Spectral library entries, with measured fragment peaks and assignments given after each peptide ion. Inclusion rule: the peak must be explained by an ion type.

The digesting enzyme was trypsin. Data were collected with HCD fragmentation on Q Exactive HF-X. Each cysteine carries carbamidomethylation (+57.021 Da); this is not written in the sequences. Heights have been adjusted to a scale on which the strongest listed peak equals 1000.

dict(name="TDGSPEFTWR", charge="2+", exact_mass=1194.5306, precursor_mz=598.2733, mz_values=[979.457,835.410,738.353,609.313,418.203,343.124,274.103,217.082,189.086,175.119,159.091,120.081,84.045], intensity_values=[378,1000,180,265,394,145,242,661,274,614,385,319,186], annotation=["y8","y6","y5","y4","y6++","b4-H2O","b3","b2","a2","y1","Imm-W","Imm-F","Imm-E-H2O"])
Chance of being right: 99%

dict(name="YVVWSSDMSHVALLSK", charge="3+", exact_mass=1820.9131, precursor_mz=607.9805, mz_values=[1274.632,1187.610,854.499,730.868,722.347,637.823,594.304,531.346,286.154,263.138,258.159,235.143,234.145,201.122,173.128,159.091,147.112,136.075,130.086,129.102], intensity_values=[291,81,117,207,82,276,88,96,147,441,149,909,271,87,134,294,212,1000,95,213], annotation=["y12","y11","y8","y13++","b6","y12++","y11++","y5","VW internal","b2","VW-CO internal","a2","y2","LS internal","LS-CO internal","Imm-W","y1","Imm-Y","y1-NH3","y1-H2O"])
Chance of being right: 99%